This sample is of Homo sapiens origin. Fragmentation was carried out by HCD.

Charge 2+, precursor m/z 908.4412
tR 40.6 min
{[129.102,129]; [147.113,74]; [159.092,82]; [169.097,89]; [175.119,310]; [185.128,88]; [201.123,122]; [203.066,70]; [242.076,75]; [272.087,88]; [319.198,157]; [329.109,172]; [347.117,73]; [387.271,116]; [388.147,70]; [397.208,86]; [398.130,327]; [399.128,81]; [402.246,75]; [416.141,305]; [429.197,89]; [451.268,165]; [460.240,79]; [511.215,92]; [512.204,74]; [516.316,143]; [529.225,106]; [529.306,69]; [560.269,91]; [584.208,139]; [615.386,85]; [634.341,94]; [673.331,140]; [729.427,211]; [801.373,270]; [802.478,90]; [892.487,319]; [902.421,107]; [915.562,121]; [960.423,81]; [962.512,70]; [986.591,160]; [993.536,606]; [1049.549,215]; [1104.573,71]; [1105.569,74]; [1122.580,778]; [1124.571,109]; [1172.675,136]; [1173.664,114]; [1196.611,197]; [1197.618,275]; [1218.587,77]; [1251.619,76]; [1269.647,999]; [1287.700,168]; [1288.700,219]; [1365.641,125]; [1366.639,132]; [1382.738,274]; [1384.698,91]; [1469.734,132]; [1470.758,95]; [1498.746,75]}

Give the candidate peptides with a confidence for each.
GSDSSLFETYNVELVR
Probability: 99%

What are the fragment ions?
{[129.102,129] n/a; [147.113,74] n/a; [159.092,82] n/a; [169.097,89] n/a; [175.119,310] y1; [185.128,88] n/a; [201.123,122] SL internal; [203.066,70] SD internal; [242.076,75] b3-H2O; [272.087,88] n/a; [319.198,157] n/a; [329.109,172] b4-H2O; [347.117,73] b4; [387.271,116] y3; [388.147,70] n/a; [397.208,86] n/a; [398.130,327] n/a; [399.128,81] n/a; [402.246,75] n/a; [416.141,305] b5-H2O; [429.197,89] n/a; [451.268,165] n/a; [460.240,79] n/a; [511.215,92] n/a; [512.204,74] n/a; [516.316,143] y4; [529.225,106] b6-H2O; [529.306,69] n/a; [560.269,91] n/a; [584.208,139] n/a; [615.386,85] y5; [634.341,94] n/a; [673.331,140] n/a; [729.427,211] y6; [801.373,270] n/a; [802.478,90] n/a; [892.487,319] y7; [902.421,107] n/a; [915.562,121] n/a; [960.423,81] n/a; [962.512,70] n/a; [986.591,160] n/a; [993.536,606] y8; [1049.549,215] n/a; [1104.573,71] y9-H2O; [1105.569,74] y9-NH3; [1122.580,778] y9; [1124.571,109] n/a; [1172.675,136] n/a; [1173.664,114] n/a; [1196.611,197] n/a; [1197.618,275] n/a; [1218.587,77] n/a; [1251.619,76] n/a; [1269.647,999] y10; [1287.700,168] n/a; [1288.700,219] n/a; [1365.641,125] n/a; [1366.639,132] n/a; [1382.738,274] y11; [1384.698,91] n/a; [1469.734,132] n/a; [1470.758,95] n/a; [1498.746,75] n/a}
Likely interfering peptide: IAEDVDGEALSTLVLNR [z=2] - b2 185.128, y3 402.246, b4 429.197, y7 802.478, y8 915.562